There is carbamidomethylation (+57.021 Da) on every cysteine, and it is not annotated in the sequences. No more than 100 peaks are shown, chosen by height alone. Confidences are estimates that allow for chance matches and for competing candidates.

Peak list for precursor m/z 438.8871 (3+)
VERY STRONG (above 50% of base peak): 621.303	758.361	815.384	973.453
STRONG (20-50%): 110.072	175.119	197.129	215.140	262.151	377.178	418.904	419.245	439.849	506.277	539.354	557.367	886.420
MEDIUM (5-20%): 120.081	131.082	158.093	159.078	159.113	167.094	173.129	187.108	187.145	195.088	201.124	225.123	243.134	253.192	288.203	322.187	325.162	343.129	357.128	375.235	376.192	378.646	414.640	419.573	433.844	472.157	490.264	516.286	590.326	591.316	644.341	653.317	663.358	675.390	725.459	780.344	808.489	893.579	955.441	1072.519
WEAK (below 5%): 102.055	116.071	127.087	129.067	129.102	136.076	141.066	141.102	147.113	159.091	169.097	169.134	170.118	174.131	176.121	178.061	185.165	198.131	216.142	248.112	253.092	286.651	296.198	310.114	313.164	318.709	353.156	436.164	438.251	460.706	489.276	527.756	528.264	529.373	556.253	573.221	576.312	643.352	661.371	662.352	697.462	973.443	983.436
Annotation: a1 102.055, Imm-H 110.072, internal AG 129.067, internal SA-CO 131.082, internal SA-H2O 141.066, y1-NH3 158.093, internal SA 159.078, internal VS-CO 159.113, internal GH-CO 167.094, internal VS-H2O 169.097, internal SL-CO 173.129, internal SL-CO 13C 174.131, y1 175.119, y1 13C 176.121, internal VS 187.108, internal GH 195.088, internal SL 201.124, a2 215.140, a2 13C 216.142, b2-H2O 225.123, b2 243.134, internal HD 253.092, y2 288.203, internal GHD 310.114, internal SAGH 353.156, y3 375.235, y4 506.277, y10-H2O 2+ 527.756, y5 621.303, y6 758.361, y7 815.384, y8 886.420, y9-H2O 955.441, y9 973.453, y10 1072.519
Hits:
1. ELVSAGHDMSLR (prob. 0.99)
PTMs: none
Elemental formula: C54H91N17O19S
Monoisotopic mass: 1313.6398 Da
Precursor mass error: -0.2 ppm
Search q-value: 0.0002
Observed mass: 1313.639 Da

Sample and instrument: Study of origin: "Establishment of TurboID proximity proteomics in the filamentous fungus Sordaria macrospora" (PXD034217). Organism: Sordaria macrospora. Experimental condition: material: mycelium; medium: Sordaria Westergaard's medium with 50 nM biotin and 40 mg/L arginine; time: 4 days growth; treatment: biotin boost 10 µM, 30 min; extract: biotin affinity purification (Strep-Tactin). Peptides were generated by digestion with trypsin. What were the spectra measured on? Q Exactive HF. These are deconvoluted peaks, so an ion of higher charge, the precursor included, can appear at its 1+ m/z.